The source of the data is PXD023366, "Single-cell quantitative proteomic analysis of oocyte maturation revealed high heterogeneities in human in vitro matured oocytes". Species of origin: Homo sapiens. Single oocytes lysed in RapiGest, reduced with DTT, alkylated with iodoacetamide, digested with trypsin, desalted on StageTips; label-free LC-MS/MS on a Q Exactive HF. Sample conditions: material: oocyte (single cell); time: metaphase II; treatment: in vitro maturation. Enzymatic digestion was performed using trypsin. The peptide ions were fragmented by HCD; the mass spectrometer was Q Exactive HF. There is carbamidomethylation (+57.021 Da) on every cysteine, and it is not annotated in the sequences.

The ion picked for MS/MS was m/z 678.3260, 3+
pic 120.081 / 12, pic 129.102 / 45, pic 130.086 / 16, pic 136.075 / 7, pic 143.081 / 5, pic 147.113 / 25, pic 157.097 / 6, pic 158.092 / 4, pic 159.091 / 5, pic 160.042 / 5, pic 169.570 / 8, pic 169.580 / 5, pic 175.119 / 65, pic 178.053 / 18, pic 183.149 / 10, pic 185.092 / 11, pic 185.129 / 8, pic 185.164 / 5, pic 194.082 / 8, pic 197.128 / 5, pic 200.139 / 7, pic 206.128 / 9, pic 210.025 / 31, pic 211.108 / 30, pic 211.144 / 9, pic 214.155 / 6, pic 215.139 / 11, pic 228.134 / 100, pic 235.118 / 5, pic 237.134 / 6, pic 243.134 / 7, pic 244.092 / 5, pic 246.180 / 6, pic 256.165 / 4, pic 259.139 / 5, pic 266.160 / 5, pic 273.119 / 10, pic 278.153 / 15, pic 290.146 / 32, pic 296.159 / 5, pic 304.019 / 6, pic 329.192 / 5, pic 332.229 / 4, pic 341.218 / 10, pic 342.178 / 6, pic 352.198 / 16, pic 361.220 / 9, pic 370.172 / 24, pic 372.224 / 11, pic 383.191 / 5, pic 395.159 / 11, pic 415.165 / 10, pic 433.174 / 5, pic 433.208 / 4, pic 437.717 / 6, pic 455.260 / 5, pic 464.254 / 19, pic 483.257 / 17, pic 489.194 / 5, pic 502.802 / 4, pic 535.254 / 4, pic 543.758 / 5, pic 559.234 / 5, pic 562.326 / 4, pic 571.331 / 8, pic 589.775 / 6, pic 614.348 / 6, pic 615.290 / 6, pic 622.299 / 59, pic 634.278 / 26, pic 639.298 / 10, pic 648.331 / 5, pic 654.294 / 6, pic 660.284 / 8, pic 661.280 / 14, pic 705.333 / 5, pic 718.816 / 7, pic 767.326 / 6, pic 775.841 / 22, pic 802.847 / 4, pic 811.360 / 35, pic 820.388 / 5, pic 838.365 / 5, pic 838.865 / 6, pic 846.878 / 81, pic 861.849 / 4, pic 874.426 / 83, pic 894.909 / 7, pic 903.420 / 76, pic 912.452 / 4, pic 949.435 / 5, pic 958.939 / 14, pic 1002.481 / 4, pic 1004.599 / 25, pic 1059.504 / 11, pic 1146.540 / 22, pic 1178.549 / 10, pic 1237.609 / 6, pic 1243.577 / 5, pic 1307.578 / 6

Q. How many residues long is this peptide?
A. Peptide length = 17 residues.

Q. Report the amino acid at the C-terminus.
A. K = lysine.

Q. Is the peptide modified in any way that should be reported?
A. No, none to report.

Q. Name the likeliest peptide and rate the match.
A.
  VQIAANEETQEREEQMK	99%

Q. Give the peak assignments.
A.
* 228.134 = b2
* 846.878 = y14++
* 903.420 = y15++
* 129.102 = y1-H2O
* 811.360 = y13++
* 211.108 = b2-NH3
* 147.113 = y1
* 775.841 = y12++
* 130.086 = y1-NH3
* 278.153 = y2
* 958.939 = y16-NH3++
* 341.218 = b3
* 1178.549 = y9
* 894.909 = y15-NH3++
* 718.816 = y11++
* 200.139 = a2
* 767.326 = y12-NH3++
* 1307.578 = y10
* 654.294 = y10++
* 589.775 = y9++
* 838.865 = y14-NH3++ iso1
* 949.435 = y7
* 838.365 = y14-NH3++
* 256.165 = IAA internal
* 802.847 = y13-NH3++
* 535.254 = y4

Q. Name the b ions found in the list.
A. b2 and b3.

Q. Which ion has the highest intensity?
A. m/z 228.134 is assigned as b2, that is, the first 2 residues (VQ), charge 1+.

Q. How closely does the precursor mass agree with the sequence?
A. The computed m/z is 678.3250; the error is therefore +1.5 ppm.

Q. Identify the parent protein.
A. Nuclear autoantigenic sperm protein (NASP, P49321), residues 456 to 472.